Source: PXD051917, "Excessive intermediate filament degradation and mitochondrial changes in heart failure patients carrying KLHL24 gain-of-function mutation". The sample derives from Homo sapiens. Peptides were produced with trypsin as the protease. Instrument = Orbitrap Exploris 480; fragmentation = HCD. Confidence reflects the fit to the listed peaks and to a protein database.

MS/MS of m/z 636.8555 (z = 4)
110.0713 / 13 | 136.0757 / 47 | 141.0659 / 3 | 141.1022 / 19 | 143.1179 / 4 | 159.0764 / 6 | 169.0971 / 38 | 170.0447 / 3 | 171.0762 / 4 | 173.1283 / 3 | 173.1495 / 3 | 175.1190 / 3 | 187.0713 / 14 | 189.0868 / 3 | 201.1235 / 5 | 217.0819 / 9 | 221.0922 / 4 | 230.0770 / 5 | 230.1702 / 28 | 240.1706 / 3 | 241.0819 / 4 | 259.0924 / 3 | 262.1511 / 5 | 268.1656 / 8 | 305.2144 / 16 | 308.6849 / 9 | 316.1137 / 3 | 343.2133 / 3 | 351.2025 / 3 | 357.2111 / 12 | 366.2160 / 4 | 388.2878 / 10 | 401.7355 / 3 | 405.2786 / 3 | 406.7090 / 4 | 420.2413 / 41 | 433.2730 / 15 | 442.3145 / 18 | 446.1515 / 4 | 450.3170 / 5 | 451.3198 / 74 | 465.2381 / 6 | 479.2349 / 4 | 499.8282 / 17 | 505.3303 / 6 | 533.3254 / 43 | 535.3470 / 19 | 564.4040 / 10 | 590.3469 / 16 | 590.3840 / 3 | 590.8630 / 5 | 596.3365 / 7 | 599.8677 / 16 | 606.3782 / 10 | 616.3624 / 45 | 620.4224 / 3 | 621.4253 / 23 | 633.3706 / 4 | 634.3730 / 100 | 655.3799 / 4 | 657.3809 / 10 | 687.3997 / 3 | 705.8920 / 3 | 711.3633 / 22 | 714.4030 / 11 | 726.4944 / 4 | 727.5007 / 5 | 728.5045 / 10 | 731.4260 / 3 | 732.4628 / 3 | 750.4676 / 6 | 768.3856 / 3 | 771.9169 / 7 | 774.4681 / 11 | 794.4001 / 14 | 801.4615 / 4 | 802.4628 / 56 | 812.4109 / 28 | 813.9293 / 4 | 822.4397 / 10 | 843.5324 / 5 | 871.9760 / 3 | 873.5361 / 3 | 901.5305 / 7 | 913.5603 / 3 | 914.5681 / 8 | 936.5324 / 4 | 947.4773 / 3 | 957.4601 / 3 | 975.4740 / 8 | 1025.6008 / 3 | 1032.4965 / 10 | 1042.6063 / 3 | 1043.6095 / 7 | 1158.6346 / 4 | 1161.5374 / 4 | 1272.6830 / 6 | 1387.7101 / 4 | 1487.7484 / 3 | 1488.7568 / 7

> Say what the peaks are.
634.3730: b3
451.3198: y1
802.4628: b5
616.3624: b3-H2O
533.3254: b2
420.2413: b1
169.0971: internal PA
141.1022: internal PA-CO
535.3470: y4++
442.3145: y2++
499.8282: y3++
305.2144: whole tag
599.8677: y5++
187.0713: internal AD
774.4681: a5
714.4030: y7++
822.4397: y9++
657.3809: y6++
606.3782: a3
217.0819: internal TD
268.1656: internal PAV
771.9169: y8++
901.5305: b6
505.3303: a2
159.0764: internal AD-CO
201.1235: internal VT
590.8630: y5-H2O++
230.0770: internal DN
813.9293: y9-NH3++
446.1515: internal TDND
189.0868: internal TD-CO
316.1137: internal DEA
705.8920: y7-NH3++
731.4260: b4
873.5361: a6
871.9760: y10++
173.1283: internal VT-CO

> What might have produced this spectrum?
[TMTpro]-DLTPAVTDNDEADK[TMTpro]K[TMTpro]
Confidence: 99%
Close rivals: none close
Apparently also in the isolation window: [TMTpro]-QYDTYGEEGLK[TMTpro], 3+, precursor 637.67. Ions: y2 564.4040, b2 596.3365, y3 621.4253, b3 711.3633, y4 750.4676, b4 812.4109, y6 936.5324, b5 975.4740, b6 1032.4965, b7 1161.5374